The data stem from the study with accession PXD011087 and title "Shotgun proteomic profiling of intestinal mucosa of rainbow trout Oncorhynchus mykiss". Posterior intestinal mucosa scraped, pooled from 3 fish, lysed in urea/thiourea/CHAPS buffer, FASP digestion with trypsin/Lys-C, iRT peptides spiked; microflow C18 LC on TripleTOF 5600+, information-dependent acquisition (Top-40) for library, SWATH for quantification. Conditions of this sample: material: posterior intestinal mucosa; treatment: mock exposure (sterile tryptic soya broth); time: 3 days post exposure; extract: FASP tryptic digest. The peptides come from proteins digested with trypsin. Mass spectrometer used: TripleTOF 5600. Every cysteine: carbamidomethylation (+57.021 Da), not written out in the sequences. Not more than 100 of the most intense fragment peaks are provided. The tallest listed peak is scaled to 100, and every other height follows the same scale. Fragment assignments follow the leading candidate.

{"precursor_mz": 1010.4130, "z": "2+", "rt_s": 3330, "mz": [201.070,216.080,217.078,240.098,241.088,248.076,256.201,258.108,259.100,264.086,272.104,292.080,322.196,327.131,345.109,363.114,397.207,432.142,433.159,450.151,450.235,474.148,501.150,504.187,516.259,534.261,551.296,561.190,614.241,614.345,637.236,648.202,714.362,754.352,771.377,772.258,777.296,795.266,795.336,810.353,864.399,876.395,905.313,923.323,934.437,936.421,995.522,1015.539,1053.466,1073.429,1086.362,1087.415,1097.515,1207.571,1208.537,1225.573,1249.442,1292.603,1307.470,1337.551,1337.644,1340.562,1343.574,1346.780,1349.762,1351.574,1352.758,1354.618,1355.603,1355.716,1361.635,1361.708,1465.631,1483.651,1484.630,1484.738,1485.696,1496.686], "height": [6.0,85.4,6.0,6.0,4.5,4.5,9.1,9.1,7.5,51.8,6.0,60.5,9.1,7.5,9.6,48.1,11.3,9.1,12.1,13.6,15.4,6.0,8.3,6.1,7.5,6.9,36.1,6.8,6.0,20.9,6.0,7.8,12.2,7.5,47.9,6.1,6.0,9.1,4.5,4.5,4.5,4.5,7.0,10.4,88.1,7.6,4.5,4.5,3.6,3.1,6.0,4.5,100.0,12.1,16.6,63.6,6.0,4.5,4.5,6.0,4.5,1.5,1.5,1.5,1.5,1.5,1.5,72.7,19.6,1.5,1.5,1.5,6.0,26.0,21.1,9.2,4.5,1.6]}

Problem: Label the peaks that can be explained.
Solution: y5 = 551.296, y6 +Y = 714.362, y7 +G = 771.377, y8 +Y = 934.437, y9 +Y = 1097.515, y10 +Q = 1225.573, y11 +E = 1354.618, y12 +E = 1483.651, b2 +CM = 292.080, b3 +A = 363.114, b4 +S = 450.151, b7 +SEE = 795.266, b8 +Q = 923.323, b10 +YY = 1249.442, y5-NH3 = 534.261, y7-NH3 = 754.352, y10-H2O = 1207.571, y10-NH3 = 1208.537, y12-H2O = 1465.631, b3-H2O = 345.109, b4-H2O = 432.142, b6-H2O = 648.202, b8-H2O = 905.313, a2 = 264.086, EQ-H2O internal = 240.098, EQ internal = 258.108, SSEE internal = 433.159

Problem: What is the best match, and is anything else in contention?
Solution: CMASSEEQYYGYTGAFR
Match probability: 99%
Runners-up: none close